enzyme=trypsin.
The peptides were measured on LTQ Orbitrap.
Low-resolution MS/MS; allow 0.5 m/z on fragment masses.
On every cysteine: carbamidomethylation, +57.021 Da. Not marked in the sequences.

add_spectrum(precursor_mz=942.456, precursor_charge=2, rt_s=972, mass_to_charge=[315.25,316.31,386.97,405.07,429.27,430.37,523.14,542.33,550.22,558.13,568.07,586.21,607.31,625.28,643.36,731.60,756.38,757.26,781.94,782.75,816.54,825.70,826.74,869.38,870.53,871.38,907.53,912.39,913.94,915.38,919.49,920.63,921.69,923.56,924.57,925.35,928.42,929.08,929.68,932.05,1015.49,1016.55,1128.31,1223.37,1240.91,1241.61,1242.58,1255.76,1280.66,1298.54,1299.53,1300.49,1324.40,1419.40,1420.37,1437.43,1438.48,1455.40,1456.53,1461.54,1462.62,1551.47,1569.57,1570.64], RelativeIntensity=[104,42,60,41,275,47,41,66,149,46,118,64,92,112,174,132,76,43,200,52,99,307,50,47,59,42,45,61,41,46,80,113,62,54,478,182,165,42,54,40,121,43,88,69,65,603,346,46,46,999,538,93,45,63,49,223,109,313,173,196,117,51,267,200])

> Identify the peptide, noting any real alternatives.
  AYSTYGPESGDLTINPAK: firm, 99%

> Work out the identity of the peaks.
{"315.25": "y3", "405.07": "b4-18", "429.27": "y4", "430.37": "y4+i", "542.33": "y5", "558.13": "a5", "568.07": "b5-18", "586.21": "b5", "625.28": "b6-18 or y6-18", "643.36": "y6 or b6", "731.60": "y14^2", "756.38": "y7", "757.26": "y7+i", "781.94": "y15^2", "816.54": "y16-18^2", "825.70": "y16^2", "869.38": "b8", "928.42": "y9", "1015.49": "y10", "1016.55": "y10+i", "1128.31": "b11", "1241.61": "y12", "1242.58": "y12+i", "1280.66": "y13-18", "1298.54": "y13", "1299.53": "y13+i", "1324.40": "b13-18", "1437.43": "b14-18", "1438.48": "b14-18+i", "1455.40": "b14", "1456.53": "b14+i", "1461.54": "y14", "1462.62": "y14+i", "1569.57": "b15", "1570.64": "b15+i"}

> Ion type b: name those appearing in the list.
b5, b8, b11, b14 and b15.

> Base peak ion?
Peak at m/z 1298.54, assigned y13: the last 13 residues (GPESGDLTINPAK), charge 1+.

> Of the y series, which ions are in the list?
y3, y4, y5, y7, y9, y10, y12, y13, y14, y15 and y16.

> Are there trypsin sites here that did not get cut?
None were missed.